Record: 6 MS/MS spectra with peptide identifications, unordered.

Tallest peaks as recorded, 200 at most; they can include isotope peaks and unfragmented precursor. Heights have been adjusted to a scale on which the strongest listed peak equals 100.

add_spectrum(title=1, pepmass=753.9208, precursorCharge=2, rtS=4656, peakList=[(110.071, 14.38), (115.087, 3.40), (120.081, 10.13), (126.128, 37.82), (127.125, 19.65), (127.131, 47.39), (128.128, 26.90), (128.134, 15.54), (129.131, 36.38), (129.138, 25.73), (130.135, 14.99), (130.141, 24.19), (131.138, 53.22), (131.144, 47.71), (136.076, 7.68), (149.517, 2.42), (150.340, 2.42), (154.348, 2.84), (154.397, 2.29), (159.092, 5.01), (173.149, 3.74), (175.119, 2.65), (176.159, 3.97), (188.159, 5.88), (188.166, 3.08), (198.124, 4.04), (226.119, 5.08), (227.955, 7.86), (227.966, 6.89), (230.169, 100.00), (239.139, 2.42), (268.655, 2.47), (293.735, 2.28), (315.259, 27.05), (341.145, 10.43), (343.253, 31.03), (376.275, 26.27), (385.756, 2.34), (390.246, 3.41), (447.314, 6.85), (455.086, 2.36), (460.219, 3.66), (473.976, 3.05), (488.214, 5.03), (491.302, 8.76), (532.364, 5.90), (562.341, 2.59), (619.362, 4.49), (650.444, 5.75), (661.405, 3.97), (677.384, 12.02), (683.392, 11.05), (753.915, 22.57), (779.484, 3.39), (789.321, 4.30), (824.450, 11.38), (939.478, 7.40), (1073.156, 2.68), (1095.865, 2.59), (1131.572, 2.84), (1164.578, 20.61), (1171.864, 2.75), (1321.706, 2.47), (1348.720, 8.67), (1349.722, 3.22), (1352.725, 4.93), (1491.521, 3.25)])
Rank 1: (tmt)-LPQDFWDK(tmt)
Match confidence: confident, 99%
Theoretical neutral mass: 1505.8284 Da
Mass error: -0.9 ppm
Explained intensity: 77%
Identified fragments:
- 376.28: y1+ +K(tmt)
- 491.30: y2+ +D
- 677.38: y3+ +W
- 824.45: y4+ +F
- 939.48: y5+ +D
- 1164.58: y7+ +PQ
- 343.25: b1+ +(tmt)-L
- 683.39: b4+ +PQD
- 1131.57: b7+ +FWD
- 315.26: a1+
- 341.15: int(PQD)
- 488.21: int(PQDF)
- 789.32: int(PQDFWD)
- 120.08: Imm-F
- 159.09: Imm-W
- 230.17: cleaved tag
- 126.13: tag reporter
- 127.13: tag reporter
- 127.13: tag reporter
- 128.13: tag reporter
- 128.13: tag reporter
- 129.13: tag reporter
- 129.14: tag reporter
- 130.14: tag reporter
- 130.14: tag reporter
- 131.14: tag reporter
- 131.14: tag reporter

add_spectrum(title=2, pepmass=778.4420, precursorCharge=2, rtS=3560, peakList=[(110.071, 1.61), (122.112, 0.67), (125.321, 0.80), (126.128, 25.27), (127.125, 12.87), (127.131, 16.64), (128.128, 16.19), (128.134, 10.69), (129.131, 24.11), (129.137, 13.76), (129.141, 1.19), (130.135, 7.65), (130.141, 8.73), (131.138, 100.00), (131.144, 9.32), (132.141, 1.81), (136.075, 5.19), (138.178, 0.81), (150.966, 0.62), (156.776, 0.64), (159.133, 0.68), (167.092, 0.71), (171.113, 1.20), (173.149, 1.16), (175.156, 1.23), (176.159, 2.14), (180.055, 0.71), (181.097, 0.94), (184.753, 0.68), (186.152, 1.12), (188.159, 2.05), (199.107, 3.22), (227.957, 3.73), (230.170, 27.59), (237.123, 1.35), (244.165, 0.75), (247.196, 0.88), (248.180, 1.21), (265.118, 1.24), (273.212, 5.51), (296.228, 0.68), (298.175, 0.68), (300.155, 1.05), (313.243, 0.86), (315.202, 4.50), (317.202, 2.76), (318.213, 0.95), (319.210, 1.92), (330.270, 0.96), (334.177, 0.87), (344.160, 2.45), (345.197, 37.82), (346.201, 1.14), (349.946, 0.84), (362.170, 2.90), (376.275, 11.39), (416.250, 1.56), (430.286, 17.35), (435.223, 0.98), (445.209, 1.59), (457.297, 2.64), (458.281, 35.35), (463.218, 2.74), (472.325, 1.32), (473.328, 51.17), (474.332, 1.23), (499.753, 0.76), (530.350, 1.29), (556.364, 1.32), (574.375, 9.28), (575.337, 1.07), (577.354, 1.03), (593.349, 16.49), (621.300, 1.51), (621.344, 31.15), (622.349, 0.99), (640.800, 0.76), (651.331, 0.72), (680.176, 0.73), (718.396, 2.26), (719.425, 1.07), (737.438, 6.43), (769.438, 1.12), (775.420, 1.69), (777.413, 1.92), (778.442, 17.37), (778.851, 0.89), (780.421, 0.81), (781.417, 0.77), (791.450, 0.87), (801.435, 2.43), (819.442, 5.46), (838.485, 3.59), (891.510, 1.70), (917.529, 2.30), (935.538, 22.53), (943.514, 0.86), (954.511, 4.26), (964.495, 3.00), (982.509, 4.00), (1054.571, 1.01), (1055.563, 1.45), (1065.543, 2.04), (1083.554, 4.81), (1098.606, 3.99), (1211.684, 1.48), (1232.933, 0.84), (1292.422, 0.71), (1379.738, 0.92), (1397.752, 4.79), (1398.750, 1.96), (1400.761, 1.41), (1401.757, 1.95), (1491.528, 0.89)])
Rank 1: (tmt)-DLYPTYTPK(tmt)
Match confidence: confident, 99%
Theoretical neutral mass: 1554.8699 Da
Mass error: -0.3 ppm
Explained intensity: 88%
Identified fragments:
- 376.28: y1+ +K(tmt)
- 473.33: y2+ +P
- 574.38: y3+ +T
- 737.44: y4+ +Y
- 838.49: y5+ +T
- 935.54: y6+ +P
- 1098.61: y7+ +Y
- 1211.68: y8+ +L
- 345.20: b1+ +(tmt)-D
- 458.28: b2+ +L
- 621.34: b3+ +Y
- 718.40: b4+ +P
- 819.44: b5+ +T
- 982.51: b6+ +Y
- 1083.55: b7+ +T
- 556.36: y3-H2O+
- 719.43: y4-H2O+
- 917.53: y6-H2O+
- 801.44: b5-H2O+
- 964.50: b6-H2O+
- 1065.54: b7-H2O+
- 317.20: a1+
- 430.29: a2+
- 593.35: a3+
- 791.45: a5+
- 954.51: a6+
- 1055.56: a7+
- 769.44: precursor-H2O++
- 778.44: precursor++
- 171.11: int(PT-CO)
- 181.10: int(PT-H2O)
- 199.11: int(PT)
- 237.12: int(TY-CO)
- 265.12: int(TY)
- 344.16: int(YPT-H2O)
- 362.17: int(YPT)
- 463.22: int(PTYT)
- 136.08: Imm-Y
- 230.17: cleaved tag
- 126.13: tag reporter
- 127.13: tag reporter
- 127.13: tag reporter
- 128.13: tag reporter
- 128.13: tag reporter
- 129.13: tag reporter
- 129.14: tag reporter
- 129.14: tag reporter
- 130.14: tag reporter
- 130.14: tag reporter
- 131.14: tag reporter
- 131.14: tag reporter
- 132.14: tag reporter M+1
- 346.20: b1+ M+1
- 474.33: y2+ M+1
- 622.35: b3+ M+1

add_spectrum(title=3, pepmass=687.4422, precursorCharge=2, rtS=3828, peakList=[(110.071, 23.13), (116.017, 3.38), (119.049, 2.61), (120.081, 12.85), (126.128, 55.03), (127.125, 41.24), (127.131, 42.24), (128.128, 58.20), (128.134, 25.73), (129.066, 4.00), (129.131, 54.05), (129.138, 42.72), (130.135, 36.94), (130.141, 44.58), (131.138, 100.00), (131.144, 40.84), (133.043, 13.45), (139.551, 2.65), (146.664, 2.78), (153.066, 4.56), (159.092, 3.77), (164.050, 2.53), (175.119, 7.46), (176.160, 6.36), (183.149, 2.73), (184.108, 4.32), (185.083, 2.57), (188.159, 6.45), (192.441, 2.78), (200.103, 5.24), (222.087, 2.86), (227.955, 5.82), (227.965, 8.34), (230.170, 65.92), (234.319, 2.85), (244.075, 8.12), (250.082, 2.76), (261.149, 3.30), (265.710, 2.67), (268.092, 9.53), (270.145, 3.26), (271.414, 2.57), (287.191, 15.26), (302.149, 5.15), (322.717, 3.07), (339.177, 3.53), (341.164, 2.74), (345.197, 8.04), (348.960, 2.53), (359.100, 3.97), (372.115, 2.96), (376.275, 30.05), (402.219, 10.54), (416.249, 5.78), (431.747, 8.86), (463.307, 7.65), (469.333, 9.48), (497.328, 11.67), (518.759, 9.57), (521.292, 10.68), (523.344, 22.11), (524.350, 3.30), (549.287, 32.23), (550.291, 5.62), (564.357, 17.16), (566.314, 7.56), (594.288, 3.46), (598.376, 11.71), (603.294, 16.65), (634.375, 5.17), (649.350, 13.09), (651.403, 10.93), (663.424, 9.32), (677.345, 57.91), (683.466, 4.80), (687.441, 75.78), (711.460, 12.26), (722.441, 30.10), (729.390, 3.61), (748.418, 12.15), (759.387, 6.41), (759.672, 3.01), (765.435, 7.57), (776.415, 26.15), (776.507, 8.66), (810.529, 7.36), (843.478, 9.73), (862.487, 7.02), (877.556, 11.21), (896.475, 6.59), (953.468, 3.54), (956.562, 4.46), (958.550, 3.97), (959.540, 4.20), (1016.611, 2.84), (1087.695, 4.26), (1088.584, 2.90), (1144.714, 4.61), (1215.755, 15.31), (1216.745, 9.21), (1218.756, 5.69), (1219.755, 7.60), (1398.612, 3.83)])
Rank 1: (tmt)-GPITIVTSK(tmt)
Match confidence: confident, 99%
Theoretical neutral mass: 1372.8695 Da
Mass error: +0.2 ppm
Explained intensity: 58%
Identified fragments:
- 376.28: y1+ +K(tmt)
- 463.31: y2+ +S
- 564.36: y3+ +T
- 663.42: y4+ +V
- 776.51: y5+ +I
- 877.56: y6+ +T
- 1087.70: y8+ +PI
- 287.19: b1+ +(tmt)-G
- 497.33: b3+ +PI
- 598.38: b4+ +T
- 711.46: b5+ +I
- 810.53: b6+ +V
- 469.33: a3+
- 683.47: a5+
- 687.44: precursor++
- 230.17: cleaved tag
- 126.13: tag reporter
- 127.13: tag reporter
- 127.13: tag reporter
- 128.13: tag reporter
- 128.13: tag reporter
- 129.13: tag reporter
- 129.14: tag reporter
- 130.14: tag reporter
- 130.14: tag reporter
- 131.14: tag reporter
- 131.14: tag reporter

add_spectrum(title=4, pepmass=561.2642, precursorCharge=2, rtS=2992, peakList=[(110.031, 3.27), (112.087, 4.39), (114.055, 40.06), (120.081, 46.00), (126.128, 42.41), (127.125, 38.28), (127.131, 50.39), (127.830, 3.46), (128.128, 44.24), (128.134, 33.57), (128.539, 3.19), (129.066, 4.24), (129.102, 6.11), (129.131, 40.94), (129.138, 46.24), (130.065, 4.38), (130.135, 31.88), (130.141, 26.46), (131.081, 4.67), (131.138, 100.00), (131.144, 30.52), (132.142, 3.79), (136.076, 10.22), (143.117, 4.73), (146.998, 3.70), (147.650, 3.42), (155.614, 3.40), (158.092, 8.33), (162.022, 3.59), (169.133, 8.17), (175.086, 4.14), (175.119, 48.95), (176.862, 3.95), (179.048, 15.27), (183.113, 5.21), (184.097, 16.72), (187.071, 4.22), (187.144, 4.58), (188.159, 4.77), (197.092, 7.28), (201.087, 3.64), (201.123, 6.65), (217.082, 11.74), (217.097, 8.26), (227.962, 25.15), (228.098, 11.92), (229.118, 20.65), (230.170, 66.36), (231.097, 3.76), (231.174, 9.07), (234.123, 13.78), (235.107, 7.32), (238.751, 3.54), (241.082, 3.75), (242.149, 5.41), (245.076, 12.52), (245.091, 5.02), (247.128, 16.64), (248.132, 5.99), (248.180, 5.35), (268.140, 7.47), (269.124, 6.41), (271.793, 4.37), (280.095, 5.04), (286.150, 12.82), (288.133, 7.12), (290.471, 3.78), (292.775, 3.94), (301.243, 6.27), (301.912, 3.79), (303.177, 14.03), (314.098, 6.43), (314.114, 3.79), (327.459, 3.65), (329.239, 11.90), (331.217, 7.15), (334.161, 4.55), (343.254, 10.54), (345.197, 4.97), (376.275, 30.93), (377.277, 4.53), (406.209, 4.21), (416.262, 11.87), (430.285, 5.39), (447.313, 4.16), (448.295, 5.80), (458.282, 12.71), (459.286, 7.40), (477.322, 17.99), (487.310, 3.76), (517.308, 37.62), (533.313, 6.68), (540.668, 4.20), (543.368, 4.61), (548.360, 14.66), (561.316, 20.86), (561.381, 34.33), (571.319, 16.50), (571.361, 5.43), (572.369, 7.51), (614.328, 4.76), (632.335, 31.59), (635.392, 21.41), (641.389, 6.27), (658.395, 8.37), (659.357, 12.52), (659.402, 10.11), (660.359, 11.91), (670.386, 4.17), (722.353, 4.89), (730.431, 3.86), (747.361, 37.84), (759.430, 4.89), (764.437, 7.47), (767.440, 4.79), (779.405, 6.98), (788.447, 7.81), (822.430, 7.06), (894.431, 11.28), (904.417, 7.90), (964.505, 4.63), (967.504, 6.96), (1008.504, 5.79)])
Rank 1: (ac)-ANFDDTLQR
Match confidence: confident, 99%
Theoretical neutral mass: 1120.5149 Da
Mass error: -0.9 ppm
Explained intensity: 49%
Identified fragments:
- 175.12: y1+ +R
- 303.18: y2+ +Q
- 416.26: y3+ +L
- 517.31: y4+ +T
- 632.34: y5+ +D
- 747.36: y6+ +D
- 894.43: y7+ +F
- 114.06: b1+ +(ac)-A
- 228.10: b2+ +N
- 158.09: y1-NH3+
- 286.15: y2-NH3+
- 614.33: y5-H2O+
- 112.09: Imm-R-NH3
- 120.08: Imm-F
- 126.13: tag reporter
- 127.13: tag reporter
- 127.13: tag reporter
- 128.13: tag reporter
- 128.13: tag reporter
- 129.13: tag reporter
- 129.14: tag reporter
- 130.14: tag reporter
- 130.14: tag reporter
- 131.14: tag reporter
- 131.14: tag reporter
- 132.14: tag reporter M+1

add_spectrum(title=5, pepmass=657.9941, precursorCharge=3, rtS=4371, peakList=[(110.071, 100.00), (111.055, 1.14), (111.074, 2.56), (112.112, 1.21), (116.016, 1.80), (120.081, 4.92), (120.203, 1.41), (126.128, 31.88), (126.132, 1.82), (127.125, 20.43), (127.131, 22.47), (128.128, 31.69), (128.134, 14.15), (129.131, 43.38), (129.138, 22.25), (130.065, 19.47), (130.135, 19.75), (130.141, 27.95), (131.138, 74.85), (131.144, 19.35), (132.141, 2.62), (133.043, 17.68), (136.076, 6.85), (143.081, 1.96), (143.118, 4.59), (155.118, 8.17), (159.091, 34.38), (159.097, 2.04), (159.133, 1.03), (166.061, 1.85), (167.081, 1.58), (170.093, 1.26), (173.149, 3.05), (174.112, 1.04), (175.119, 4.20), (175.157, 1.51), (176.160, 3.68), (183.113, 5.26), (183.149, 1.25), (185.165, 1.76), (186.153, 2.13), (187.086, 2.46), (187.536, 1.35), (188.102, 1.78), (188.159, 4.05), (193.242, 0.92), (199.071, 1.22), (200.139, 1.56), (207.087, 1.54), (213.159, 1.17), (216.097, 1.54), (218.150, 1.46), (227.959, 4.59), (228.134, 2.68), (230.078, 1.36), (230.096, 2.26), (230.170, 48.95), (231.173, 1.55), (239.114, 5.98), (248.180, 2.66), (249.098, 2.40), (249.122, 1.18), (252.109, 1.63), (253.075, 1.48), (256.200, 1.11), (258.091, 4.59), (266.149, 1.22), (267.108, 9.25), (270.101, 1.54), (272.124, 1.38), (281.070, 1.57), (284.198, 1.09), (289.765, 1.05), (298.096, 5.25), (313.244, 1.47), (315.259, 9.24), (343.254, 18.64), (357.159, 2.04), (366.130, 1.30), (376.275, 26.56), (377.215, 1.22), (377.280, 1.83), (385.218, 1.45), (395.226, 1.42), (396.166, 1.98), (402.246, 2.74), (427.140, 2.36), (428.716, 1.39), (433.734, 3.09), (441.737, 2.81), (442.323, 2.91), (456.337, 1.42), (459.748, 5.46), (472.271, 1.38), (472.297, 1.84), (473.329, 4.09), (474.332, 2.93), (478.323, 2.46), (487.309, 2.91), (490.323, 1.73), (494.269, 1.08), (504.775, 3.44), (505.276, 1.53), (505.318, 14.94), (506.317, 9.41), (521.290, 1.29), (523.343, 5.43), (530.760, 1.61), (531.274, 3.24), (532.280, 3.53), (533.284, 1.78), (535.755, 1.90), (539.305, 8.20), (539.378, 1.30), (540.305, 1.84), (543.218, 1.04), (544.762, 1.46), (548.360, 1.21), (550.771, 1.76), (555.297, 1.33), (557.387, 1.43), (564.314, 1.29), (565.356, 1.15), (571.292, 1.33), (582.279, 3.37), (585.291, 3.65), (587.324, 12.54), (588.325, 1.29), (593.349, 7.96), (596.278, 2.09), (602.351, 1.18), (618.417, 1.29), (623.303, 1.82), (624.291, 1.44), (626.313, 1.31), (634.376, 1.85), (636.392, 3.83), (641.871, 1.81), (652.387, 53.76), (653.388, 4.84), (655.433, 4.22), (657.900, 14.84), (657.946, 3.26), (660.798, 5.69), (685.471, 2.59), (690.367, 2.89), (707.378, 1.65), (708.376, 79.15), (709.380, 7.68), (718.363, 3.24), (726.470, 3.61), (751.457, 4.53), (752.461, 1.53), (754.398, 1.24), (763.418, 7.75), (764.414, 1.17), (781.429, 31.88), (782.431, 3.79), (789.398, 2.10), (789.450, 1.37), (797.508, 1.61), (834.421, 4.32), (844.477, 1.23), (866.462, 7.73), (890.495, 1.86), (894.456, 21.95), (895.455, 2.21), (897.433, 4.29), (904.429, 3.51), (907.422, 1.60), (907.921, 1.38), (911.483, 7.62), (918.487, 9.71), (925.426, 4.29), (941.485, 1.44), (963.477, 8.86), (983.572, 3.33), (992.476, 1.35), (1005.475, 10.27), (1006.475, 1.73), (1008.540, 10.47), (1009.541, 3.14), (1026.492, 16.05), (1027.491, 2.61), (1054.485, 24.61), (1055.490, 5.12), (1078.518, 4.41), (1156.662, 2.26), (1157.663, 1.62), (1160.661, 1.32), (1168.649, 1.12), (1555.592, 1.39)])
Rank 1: (tmt)-IYSDWC(cam)HEFEK(tmt)
Match confidence: confident, 99%
Theoretical neutral mass: 1970.9602 Da
Mass error: +0.1 ppm
Explained intensity: 73%
Identified fragments:
- 376.28: y1+ +K(tmt)
- 505.32: y2+ +E
- 652.39: y3+ +F
- 781.43: y4+ +E
- 918.49: y5+ +H
- 459.75: y5++
- 1078.52: y6+ +C(cam)
- 343.25: b1+ +(tmt)-I
- 593.35: b3+ +YS
- 708.38: b4+ +D
- 894.46: b5+ +W
- 1054.49: b6+ +C(cam)
- 596.28: b7++ +H
- 660.80: b8++ +E
- 487.31: y2-H2O+
- 634.38: y3-H2O+
- 763.42: y4-H2O+
- 530.76: y6-H2O++
- 624.29: y7-NH3++
- 690.37: b4-H2O+
- 315.26: a1+
- 478.32: a2+
- 565.36: a3+
- 866.46: a5+
- 1026.49: a6+
- 239.11: int(HE-CO)
- 249.10: int(HE-H2O)
- 267.11: int(HE)
- 270.10: int(C(cam)H-CO)
- 298.10: int(C(cam)H)
- 366.13: int(YSD)
- 427.14: int(C(cam)HE)
- 543.22: int(HEFE)
- 110.07: Imm-H
- 120.08: Imm-F
- 133.04: Imm-C(cam)
- 136.08: Imm-Y
- 159.09: Imm-W
- 230.17: cleaved tag
- 126.13: tag reporter
- 126.13: tag reporter
- 127.13: tag reporter
- 127.13: tag reporter
- 128.13: tag reporter
- 128.13: tag reporter
- 129.13: tag reporter
- 129.14: tag reporter
- 130.14: tag reporter
- 130.14: tag reporter
- 131.14: tag reporter
- 131.14: tag reporter
- 111.07: Imm-H M+1
- 132.14: tag reporter M+1
- 231.17: cleaved tag M+1
- 377.28: y1+ M+1
- 506.32: y2+ M+1
- 653.39: y3+ M+1
- 709.38: b4+ M+1
- 782.43: y4+ M+1
- 895.46: b5+ M+1
- 1027.49: a6+ M+1
- 1055.49: b6+ M+1

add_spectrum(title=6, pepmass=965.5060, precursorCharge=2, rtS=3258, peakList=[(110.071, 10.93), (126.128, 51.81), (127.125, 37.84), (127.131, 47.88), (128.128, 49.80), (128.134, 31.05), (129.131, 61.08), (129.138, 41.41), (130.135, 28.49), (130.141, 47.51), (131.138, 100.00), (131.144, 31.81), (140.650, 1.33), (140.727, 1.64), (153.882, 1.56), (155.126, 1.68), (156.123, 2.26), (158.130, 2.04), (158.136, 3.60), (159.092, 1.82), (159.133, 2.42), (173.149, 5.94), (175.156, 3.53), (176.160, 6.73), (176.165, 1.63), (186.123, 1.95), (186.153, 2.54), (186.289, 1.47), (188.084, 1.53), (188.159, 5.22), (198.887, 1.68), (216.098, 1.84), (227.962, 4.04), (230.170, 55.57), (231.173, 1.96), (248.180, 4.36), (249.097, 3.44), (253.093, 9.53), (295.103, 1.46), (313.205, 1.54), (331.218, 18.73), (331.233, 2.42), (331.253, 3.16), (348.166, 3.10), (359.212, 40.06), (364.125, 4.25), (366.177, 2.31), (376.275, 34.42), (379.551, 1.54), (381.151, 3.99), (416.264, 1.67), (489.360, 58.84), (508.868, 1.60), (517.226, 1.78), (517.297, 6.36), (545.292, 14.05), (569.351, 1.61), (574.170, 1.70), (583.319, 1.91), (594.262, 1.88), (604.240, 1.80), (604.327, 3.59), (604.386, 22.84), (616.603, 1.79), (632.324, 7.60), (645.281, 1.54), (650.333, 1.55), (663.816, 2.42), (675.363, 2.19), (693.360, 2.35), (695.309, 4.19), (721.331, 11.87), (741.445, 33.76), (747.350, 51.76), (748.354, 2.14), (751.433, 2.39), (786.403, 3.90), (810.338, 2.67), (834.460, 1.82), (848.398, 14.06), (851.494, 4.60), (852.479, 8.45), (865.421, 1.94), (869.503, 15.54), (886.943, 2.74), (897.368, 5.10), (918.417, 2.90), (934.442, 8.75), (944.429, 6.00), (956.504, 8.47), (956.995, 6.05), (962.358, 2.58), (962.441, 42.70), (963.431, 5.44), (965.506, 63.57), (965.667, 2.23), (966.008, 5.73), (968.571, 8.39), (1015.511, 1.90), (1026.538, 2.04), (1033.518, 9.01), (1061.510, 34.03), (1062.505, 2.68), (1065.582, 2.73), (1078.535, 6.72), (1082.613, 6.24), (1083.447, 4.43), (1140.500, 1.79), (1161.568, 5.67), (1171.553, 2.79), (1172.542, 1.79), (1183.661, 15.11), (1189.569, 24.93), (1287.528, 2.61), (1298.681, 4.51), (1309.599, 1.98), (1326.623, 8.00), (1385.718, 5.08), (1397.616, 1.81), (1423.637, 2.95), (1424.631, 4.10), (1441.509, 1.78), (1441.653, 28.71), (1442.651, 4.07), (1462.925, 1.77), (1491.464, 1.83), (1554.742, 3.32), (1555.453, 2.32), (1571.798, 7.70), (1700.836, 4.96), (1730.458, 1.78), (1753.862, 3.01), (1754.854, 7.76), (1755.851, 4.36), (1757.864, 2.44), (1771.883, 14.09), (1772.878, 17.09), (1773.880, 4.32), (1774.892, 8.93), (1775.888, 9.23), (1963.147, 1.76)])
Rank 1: (tmt)-EWSDTNVQHDIK(tmt)
Match confidence: confident, 99%
Theoretical neutral mass: 1928.9998 Da
Mass error: -1.2 ppm
Explained intensity: 84%
Identified fragments:
- 376.28: y1+ +K(tmt)
- 489.36: y2+ +I
- 604.39: y3+ +D
- 741.45: y4+ +H
- 869.50: y5+ +Q
- 968.57: y6+ +V
- 1082.61: y7+ +N
- 1183.66: y8+ +T
- 1298.68: y9+ +D
- 1385.72: y10+ +S
- 693.36: y10++
- 1571.80: y11+ +W
- 786.40: y11++
- 359.21: b1+ +(tmt)-E
- 545.29: b2+ +W
- 632.32: b3+ +S
- 747.35: b4+ +D
- 848.40: b5+ +T
- 962.44: b6+ +N
- 1061.51: b7+ +V
- 1189.57: b8+ +Q
- 1326.62: b9+ +H
- 663.82: b9++
- 1441.65: b10+ +D
- 721.33: b10++
- 1554.74: b11+ +I
- 851.49: y5-H2O+
- 852.48: y5-NH3+
- 1065.58: y7-NH3+
- 944.43: b6-H2O+
- 1171.55: b8-H2O+
- 1172.54: b8-NH3+
- 1309.60: b9-NH3+
- 1423.64: b10-H2O+
- 1424.63: b10-NH3+
- 331.22: a1+
- 517.30: a2+
- 604.33: a3+
- 934.44: a6+
- 1033.52: a7+
- 1161.57: a8+
- 956.50: precursor-H2O++
- 965.51: precursor++
- 216.10: int(TN)
- 253.09: int(HD)
- 366.18: int(HDI)
- 381.15: int(QHD)
- 110.07: Imm-H
- 159.09: Imm-W
- 230.17: cleaved tag
- 126.13: tag reporter
- 127.13: tag reporter
- 127.13: tag reporter
- 128.13: tag reporter
- 128.13: tag reporter
- 129.13: tag reporter
- 129.14: tag reporter
- 130.14: tag reporter
- 130.14: tag reporter
- 131.14: tag reporter
- 131.14: tag reporter
- 231.17: cleaved tag M+1
- 748.35: b4+ M+1
- 966.01: precursor++ M+1
- 1062.51: b7+ M+1
- 1442.65: b10+ M+1

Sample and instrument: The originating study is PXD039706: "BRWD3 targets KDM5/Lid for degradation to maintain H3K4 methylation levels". Sample from Drosophila melanogaster. Conditions of this sample: material: embryos; time: 18-24 h after egg laying; extract: anti-HA immunoprecipitation; mixed conditions: BRWD3-HA IP and Oregon-R control IP, 3 replicates each. enzyme=trypsin. The fragmentation method was HCD, and the measurements were made on Orbitrap Fusion.